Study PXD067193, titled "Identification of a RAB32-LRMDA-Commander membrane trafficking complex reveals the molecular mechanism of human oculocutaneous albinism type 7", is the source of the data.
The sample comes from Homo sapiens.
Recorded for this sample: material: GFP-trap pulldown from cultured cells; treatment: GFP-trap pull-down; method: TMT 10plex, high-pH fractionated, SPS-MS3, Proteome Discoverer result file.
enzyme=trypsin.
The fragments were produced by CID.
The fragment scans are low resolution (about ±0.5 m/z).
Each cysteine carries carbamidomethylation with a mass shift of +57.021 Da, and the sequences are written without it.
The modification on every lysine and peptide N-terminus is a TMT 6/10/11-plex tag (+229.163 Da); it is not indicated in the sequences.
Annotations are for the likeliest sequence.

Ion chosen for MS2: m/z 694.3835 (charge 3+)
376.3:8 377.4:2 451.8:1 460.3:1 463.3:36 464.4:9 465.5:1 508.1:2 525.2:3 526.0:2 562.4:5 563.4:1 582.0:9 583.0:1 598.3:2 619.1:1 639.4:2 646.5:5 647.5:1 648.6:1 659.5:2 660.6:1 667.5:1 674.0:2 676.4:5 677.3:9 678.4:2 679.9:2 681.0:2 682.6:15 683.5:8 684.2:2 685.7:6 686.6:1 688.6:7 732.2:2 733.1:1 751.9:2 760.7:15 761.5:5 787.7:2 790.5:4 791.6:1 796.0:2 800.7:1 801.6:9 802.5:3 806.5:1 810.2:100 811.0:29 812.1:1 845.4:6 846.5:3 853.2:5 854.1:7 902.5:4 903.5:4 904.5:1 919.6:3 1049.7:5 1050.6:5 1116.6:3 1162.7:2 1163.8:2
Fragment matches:
376.3 y1 +K
463.3 y2 +S
562.4 y3 +V
676.4 y4 +N
790.5 y5 +N
919.6 y6 +E
845.4 b5
1049.7 b7 +GF
525.2 b7(2+)
582.0 b8(2+) +I
646.5 b9(2+) +E
760.7 b11(2+) +NN
810.2 b12(2+) +V
377.4 y1 iso1
464.4 y2 iso1
563.4 y3 iso1
791.6 y5 iso1
846.5 b5 iso1
Proposed peptide: ELEMIGFIENNVSK
ID confidence: 0.99
Next best: -
Modified residues: only the fixed ones
Elemental formula: C87[13C]8H155N19[15N]2O28S
Calculated monoisotopic mass: 2080.1280 Da
Precursor mass error: +0.3 ppm
Bond coverage: 8 of 13
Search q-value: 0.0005
Protein match: Pachytene checkpoint protein 2 homolog (TRIP13, Q15645)
Protein positions: 355-368
Species: Homo sapiens